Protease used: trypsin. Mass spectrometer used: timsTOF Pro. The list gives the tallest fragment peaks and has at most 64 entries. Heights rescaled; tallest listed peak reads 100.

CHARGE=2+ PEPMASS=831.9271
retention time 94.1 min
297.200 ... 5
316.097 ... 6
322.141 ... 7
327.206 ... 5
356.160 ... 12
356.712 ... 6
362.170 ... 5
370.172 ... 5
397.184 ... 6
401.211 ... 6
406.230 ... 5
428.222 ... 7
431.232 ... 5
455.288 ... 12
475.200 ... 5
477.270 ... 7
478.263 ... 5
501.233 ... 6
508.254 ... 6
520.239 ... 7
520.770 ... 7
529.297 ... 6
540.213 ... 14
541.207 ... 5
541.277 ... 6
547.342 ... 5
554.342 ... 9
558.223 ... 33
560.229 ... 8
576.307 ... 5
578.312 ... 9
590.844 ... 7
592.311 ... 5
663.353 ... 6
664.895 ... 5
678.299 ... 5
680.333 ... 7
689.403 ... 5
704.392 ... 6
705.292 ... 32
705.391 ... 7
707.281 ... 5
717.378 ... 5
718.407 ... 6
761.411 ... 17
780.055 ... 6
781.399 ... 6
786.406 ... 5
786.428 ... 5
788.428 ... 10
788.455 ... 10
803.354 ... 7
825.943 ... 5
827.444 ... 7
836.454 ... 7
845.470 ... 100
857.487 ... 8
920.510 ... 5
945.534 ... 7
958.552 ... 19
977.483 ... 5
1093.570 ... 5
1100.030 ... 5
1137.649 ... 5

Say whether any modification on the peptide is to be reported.
Affirmative: cyclisation to pyroglutamate on the N-terminus.

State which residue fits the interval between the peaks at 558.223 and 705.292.
The difference is 147.069, which corresponds to phenylalanine (F), residue mass 147.068.

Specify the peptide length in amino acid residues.
It has 16 residues.

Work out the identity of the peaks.
356.160 is b3; 406.230 is y4; 477.270 is y5; 540.213 is b5-18; 541.207 is b5-17; 558.223 is b5; 578.312 is y6; 705.292 is b6; 788.455 is y8; 845.470 is y9; 958.552 is y10

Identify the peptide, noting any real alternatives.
{"(-17.03)-QLMSDFIGPLTASTAK": "99%"}

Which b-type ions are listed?
b3, b5 and b6.

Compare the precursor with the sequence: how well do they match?
The m/z should be 831.9240 in theory, so the error is +3.7 ppm.